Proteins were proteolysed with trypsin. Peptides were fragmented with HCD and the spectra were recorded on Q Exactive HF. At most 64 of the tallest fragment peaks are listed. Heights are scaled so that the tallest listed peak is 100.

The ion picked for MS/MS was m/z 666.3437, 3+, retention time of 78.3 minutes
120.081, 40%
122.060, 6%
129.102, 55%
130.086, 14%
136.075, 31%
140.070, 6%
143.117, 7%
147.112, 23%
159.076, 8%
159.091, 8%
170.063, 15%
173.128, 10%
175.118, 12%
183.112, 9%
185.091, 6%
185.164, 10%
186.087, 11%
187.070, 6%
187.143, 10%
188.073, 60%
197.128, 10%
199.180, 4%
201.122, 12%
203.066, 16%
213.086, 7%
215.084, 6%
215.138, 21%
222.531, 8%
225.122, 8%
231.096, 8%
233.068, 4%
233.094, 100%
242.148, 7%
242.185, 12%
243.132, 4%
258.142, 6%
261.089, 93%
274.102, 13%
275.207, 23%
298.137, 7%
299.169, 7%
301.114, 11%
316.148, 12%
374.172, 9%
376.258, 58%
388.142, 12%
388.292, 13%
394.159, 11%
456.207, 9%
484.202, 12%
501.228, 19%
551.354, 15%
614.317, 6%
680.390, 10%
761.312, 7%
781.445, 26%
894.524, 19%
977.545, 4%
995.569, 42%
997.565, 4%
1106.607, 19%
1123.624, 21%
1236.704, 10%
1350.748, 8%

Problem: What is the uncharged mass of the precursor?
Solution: Applying (m/z − 1.00728) × 3 yields 1996.009 Da.

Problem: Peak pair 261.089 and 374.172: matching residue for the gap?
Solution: The gap is 113.083, which matches leucine or isoleucine (L/I), residue mass 113.084.

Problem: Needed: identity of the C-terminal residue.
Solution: That is lysine (K).

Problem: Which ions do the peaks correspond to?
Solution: 147.11: y1 +K, 275.21: y2 +K, 388.29: y3 +L, 551.35: y4 +Y, 680.39: y5 +E, 781.45: y6 +T, 894.52: y7 +L, 995.57: y8 +T, 1123.62: y9 +Q, 1236.70: y10 +L, 1350.75: y11 +N, 261.09: b2 +ME, 374.17: b3 +L, 761.31: b7, 129.10: y1-H2O, 130.09: y1-NH3, 977.55: y8-H2O, 1106.61: y9-NH3, 233.09: a2, 159.08: int. DA-CO, 173.13: int. LS-CO, 183.11: int. LS-H2O, 186.09: int. AN, 187.07: int. DA, 187.14: int. TL-CO, 197.13: int. TL-H2O, 201.12: int. LS, 203.07: int. SD, 213.09: int. TE-H2O, 215.14: int. TL, 225.12: int. EL-H2O, 231.10: int. TE, 242.15: int. LQ, 242.19: int. LK, 243.13: int. EL, 274.10: int. SDA, 298.14: int. LSD-H2O, 299.17: int. ANL, 301.11: int. DAN, 316.15: int. LSD, 388.14: int. SDAN, 394.16: int. TEY, 136.08: immonium Y

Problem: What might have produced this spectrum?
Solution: MELSDANLQTLTEYLKK
Confidence: high, 99%

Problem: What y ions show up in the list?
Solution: y1, y2, y3, y4, y5, y6, y7, y8, y9, y10 and y11.

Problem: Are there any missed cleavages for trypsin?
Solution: Uncut after K16; total 1.

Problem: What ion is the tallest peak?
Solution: What appears at m/z 233.094 is a2, namely the first 2 residues (ME), charge 1+, minus CO.